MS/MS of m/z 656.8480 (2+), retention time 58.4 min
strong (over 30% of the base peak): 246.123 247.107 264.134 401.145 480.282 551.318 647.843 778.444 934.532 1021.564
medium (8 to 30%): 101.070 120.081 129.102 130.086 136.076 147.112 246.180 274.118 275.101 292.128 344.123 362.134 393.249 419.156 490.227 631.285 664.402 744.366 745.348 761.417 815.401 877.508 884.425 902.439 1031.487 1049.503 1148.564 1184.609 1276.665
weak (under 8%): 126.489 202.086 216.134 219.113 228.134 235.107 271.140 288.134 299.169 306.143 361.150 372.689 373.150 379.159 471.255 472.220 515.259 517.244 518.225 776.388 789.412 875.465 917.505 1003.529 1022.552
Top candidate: QYSGVNLASFVK
Conf.: 99%
Mods: none
Molecular formula: C60H93N15O18
Intensity explained: 76%
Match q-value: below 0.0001
From protein: Histidine biosynthesis trifunctional protein (SMACR_02870, A0A8S8ZWA6)
Taxon: Sordaria macrospora
Measured neutral mass: 1311.681 Da
Ions assigned:
a1: 101.07
immonium F: 120.08
y1-H2O: 129.10
y1-NH3: 130.09
immonium Y: 136.08
y1: 147.11
NL internal: 228.13
SF internal: 235.11
y2: 246.18
a2: 264.13
GVN internal: 271.14
b2-H2O: 274.12
b2-NH3: 275.10
ASF-H2O internal: 288.13
b2: 292.13
NLA internal: 299.17
ASF internal: 306.14
b3-H2O: 361.15
b3-NH3: 362.13
b3: 379.16
y3: 393.25
b4-NH3: 419.16
y4: 480.28
b5-H2O: 517.24
b5-NH3: 518.23
y5: 551.32
b6-H2O: 631.29
parent-H2O²⁺: 647.84
y6: 664.40
b7-H2O: 744.37
b7-NH3: 745.35
y7-NH3: 761.42
y7: 778.44
b8-H2O: 815.40
y8: 877.51
b9-H2O: 902.44
y9-NH3: 917.51
y9: 934.53
y10: 1021.56
b10-H2O: 1049.50
b11-H2O: 1148.56

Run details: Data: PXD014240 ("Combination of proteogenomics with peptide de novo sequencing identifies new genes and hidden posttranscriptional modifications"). The sample was obtained from Sordaria macrospora. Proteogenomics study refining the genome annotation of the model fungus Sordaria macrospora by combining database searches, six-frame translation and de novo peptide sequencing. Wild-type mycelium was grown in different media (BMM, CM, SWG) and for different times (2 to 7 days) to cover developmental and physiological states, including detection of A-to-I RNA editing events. Experimental condition: strain: R19027 (wild type); genotype: wild type; genome: PRJNA391581; material: mycelium; time: 7 days; medium: BMM liquid medium; method: trypsin digestion, pH 8. For digestion, trypsin was used.